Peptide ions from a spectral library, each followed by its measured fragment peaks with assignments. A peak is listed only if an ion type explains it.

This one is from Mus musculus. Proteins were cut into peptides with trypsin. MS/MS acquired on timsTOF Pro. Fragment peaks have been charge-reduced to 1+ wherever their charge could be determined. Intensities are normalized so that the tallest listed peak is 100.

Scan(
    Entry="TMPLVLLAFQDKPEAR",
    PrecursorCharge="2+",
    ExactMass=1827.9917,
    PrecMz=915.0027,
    data=[(211.142, 38, "PL internal"), (330.146, 41, "b(3)"), (443.228, 24, "b(4)"), (472.249, 39, "y(4)"), (524.282, 42, "b(5)-H2O"), (542.293, 60, "b(5)"), (583.316, 29, "y(5)-NH3"), (600.343, 33, "y(5)"), (715.375, 57, "y(6)"), (798.958, 28, "y(14)²⁺"), (843.432, 52, "y(7)"), (864.476, 33, "y(15)²⁺"), (990.499, 82, "y(8)"), (1061.541, 86, "y(9)"), (1174.615, 55, "y(10)"), (1287.704, 96, "y(11)"), (1386.776, 87, "y(12)"), (1828.987, 100, "prec")]
)
Conf.: 0.99

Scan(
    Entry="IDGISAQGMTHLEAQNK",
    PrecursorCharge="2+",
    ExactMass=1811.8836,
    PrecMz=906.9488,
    data=[(286.136, 17, "b(3)"), (389.210, 12, "y(3)"), (399.221, 15, "b(4)"), (460.251, 17, "y(4)"), (486.246, 12, "b(5)"), (664.310, 16, "y(12)²⁺"), (685.342, 14, "b(7)"), (940.480, 22, "y(8)"), (1128.537, 16, "y(10)"), (1414.671, 100, "y(13)"), (1584.803, 24, "y(15)"), (1699.816, 44, "y(16)")]
)
Conf.: 0.99

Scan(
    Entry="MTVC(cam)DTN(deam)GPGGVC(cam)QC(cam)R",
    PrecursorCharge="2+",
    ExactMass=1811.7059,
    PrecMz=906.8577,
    data=[(335.147, 16, "y(2)"), (463.202, 38, "y(3)"), (492.194, 19, "b(4)"), (607.215, 52, "b(5)"), (623.237, 100, "y(4)"), (708.257, 16, "b(6)"), (779.323, 38, "y(6)"), (790.813, 36, "y(14)²⁺"), (806.276, 17, "b(7)-NH3"), (836.349, 17, "y(7)"), (841.327, 16, "y(15)²⁺"), (862.306, 37, "b(8)-H2O"), (933.390, 35, "y(8)"), (1105.451, 92, "y(10)"), (1206.500, 70, "y(11)"), (1481.559, 74, "y(13)")]
)
Conf.: 0.98